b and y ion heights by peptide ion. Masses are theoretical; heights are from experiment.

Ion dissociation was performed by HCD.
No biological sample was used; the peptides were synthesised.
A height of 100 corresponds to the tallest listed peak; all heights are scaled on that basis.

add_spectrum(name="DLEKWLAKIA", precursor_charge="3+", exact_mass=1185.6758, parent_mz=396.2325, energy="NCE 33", productMz=np.array([201.639, 203.139, 229.118, 258.181, 331.234, 358.161, 402.271, 415.268, 479.790, 486.256, 515.355, 672.335, 701.434]), int=np.array([2, 48, 34, 6, 48, 11, 100, 18, 14, 6, 28, 19, 27]), ann=["y_4(2+)", "y_2", "b_2", "y_5(2+)", "y_3", "b_3", "y_4", "y_7(2+)", "y_8(2+)", "b_4", "y_5", "b_5", "y_6"])

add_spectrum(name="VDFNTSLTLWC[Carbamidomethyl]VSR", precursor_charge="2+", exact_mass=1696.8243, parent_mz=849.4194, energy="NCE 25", productMz=np.array([175.119, 215.103, 262.151, 361.219, 362.171, 476.214, 517.776, 521.250, 577.262, 664.294, 668.838, 707.329, 742.372, 777.378, 820.413, 878.425, 921.461, 991.509, 1034.545, 1121.577, 1177.589, 1222.625, 1336.668, 1436.688, 1483.736, 1598.763]), int=np.array([5, 10, 21, 12, 9, 11, 1, 51, 16, 5, 1, 79, 13, 8, 47, 6, 100, 5, 48, 76, 5, 41, 23, 1, 5, 2]), ann=["y_1", "b_2", "y_2", "y_3", "b_3", "b_4", "y_8(2+)", "y_4", "b_5", "b_6", "y_11(2+)", "y_5", "y_12(2+)", "b_7", "y_6", "b_8", "y_7", "b_9", "y_8", "y_9", "b_10", "y_10", "y_11", "b_12", "y_12", "y_13"])

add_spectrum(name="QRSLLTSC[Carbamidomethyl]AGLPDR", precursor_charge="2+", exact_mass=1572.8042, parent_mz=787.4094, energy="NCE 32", productMz=np.array([175.119, 285.167, 557.304, 875.404, 976.452, 1074.536, 1089.536, 1187.620, 1289.652, 1399.700]), int=np.array([100, 15, 16, 19, 32, 16, 16, 32, 39, 56]), ann=["y_1", "b_2", "y_5", "y_8", "y_9", "b_10", "y_10", "b_11", "y_12", "b_13"])